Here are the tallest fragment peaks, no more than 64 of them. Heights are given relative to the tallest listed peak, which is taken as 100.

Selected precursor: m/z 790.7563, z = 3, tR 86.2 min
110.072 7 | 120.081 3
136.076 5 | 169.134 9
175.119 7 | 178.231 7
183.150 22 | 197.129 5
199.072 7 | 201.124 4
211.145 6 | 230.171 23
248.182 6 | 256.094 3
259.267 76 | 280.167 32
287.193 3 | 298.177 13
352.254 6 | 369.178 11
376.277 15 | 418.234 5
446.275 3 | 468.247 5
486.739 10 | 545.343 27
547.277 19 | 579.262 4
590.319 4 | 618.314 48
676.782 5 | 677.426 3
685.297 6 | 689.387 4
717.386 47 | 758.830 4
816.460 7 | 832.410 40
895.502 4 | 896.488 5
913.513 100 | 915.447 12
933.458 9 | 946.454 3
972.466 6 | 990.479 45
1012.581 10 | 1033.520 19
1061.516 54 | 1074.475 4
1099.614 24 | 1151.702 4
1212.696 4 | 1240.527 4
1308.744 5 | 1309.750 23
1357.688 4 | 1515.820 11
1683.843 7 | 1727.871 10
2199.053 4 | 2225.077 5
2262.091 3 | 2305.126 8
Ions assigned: 175.119: y1 +R; 446.275: y4 +TLG; 545.343: y5 +V; 816.460: y8 +VGD; 913.513: y9 +P; 1012.581: y10 +V; 1099.614: y11 +S; 1212.696: y12 +I; 1309.750: y13 +P; 287.193: b1 +(tmt)-G; 418.234: b2 +M; 547.277: b3 +E; 618.314: b4 +A; 717.386: b5 +V; 832.410: b6 +D; 933.458: b7 +T; 990.479: b8 +G; 1061.516: b9 +A; 895.502: y9-18; 896.488: y9-17; 915.447: b7-18; 972.466: b8-18; 590.319: a4; 689.387: a5; 1033.520: a9; 169.134: internal-VP-28; 183.150: internal-PI-28; 197.129: internal-VP; 201.124: internal-IS; 211.145: internal-PI; 280.167: internal-PIS-18; 298.177: internal-PIS; 369.178: internal-PVGD; 468.247: internal-PVGDV; 230.171: tag ion
ID: (tmt)-GMEAVDTGAPISVPVGDVTLGR
Match probability: 0.99
Lower-ranked matches: nothing close
Modified residues: a TMT 6/10/11-plex tag on the N-terminus; Error: +0.3 ppm; Intensity explained: 73%; Protein: ATP synthase subunit beta (atpD, P37809); Residues: 73-94; Order not fixed by the main ion series: V15-D17, T19-G21

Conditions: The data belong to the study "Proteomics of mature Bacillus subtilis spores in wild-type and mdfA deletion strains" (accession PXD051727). Sample source (organism): Bacillus subtilis PY79. The sample: strain: PY79; material: mature spores; extract: high pH reversed-phase peptide fraction; fraction: 3. Proteolytic enzyme: trypsin. The mass spectrometer used for acquisition was Orbitrap Fusion.